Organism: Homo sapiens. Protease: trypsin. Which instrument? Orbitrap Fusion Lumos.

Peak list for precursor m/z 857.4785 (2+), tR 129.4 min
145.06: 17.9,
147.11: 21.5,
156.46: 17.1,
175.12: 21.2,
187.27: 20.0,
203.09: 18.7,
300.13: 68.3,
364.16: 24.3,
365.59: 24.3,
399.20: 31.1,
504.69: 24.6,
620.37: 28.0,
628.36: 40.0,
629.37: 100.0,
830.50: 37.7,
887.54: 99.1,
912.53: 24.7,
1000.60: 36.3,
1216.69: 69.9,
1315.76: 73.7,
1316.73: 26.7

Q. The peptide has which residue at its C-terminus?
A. Lysine [K].

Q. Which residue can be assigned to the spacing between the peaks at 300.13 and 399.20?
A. The two peaks differ by 99.07; this matches valine (V), residue mass 99.07.

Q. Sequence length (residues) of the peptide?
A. 16 residues long.

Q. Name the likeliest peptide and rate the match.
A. GNQVVSELGPIVQFVK
Chance of being right: 99%

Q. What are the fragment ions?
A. y1 (147.11), b3 (300.13), b4 (399.20), y5 (620.37), y7 (830.50), y8 (887.54), y9 (1000.60), y11 (1216.69), y12 (1315.76)

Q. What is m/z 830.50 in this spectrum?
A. The ion y7 gives the peak at m/z 830.50; it corresponds to the last 7 residues (PIVQFVK), charge 1+.

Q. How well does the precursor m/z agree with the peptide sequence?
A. With a calculated m/z of 857.4803, the error comes to -2.1 ppm.

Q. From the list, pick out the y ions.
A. y1, y5, y7, y8, y9, y11 and y12.